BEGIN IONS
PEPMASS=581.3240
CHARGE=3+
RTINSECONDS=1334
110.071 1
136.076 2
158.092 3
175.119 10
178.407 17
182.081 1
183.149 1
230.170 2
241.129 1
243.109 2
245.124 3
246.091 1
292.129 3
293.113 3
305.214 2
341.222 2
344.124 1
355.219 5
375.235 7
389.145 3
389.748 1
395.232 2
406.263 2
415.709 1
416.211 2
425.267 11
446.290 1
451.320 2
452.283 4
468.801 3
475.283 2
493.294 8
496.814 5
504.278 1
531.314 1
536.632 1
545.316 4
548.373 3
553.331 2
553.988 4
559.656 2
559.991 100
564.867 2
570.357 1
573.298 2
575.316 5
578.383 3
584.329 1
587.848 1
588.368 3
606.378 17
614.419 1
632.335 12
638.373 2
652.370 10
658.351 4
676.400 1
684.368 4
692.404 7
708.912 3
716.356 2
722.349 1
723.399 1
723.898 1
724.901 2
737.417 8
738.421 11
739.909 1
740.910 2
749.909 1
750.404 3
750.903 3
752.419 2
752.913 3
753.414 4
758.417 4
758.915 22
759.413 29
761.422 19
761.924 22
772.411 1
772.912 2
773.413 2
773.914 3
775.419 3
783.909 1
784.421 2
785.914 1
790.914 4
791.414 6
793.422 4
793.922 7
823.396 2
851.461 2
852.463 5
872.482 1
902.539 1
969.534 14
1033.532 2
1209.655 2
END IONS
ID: (tmtpro)-FTRPLTM(ox)AELSR (90%)
Modifications: a TMTpro tag on the N-terminus and oxidation on M7
Error: -0.9 ppm
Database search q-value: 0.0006
Source protein: Protein KTI12 homolog (KTI12, Q96EK9)
Residues: 309-320
Measured neutral mass: 1740.950 Da
Order taken from the database: P4-L5
Assignments: prec-CH4SO^3 (559.991) | y_9-CH4SO (969.534) | y_1 (175.119) | b_3-NH3 (692.404) | y_3 (375.235) | y_5 (575.316) | b_3^2 (355.219) | b_1 (452.283) | y_6-CH4SO (658.351) | b_9^2 (684.368) | y_2-NH3 (245.124) | y_1-NH3 (158.092) | b_11-H2O^2 (775.419) | b_4-NH3^2 (395.232) | y_9 (1033.532) | whole tag (305.214) | y_7 (823.396) | b_10^2 (740.910) | b_11^2 (784.421) | b_2 (553.331) | y_4 (504.278) | y_6 (722.349) | b_7^2 (584.329) | b_5-NH3 (902.539) | y_8-CH4SO (872.482)

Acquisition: Species sampled: Homo sapiens. Digestion protease: trypsin. For these measurements the instrument was Orbitrap Fusion Lumos and fragmentation was done by HCD.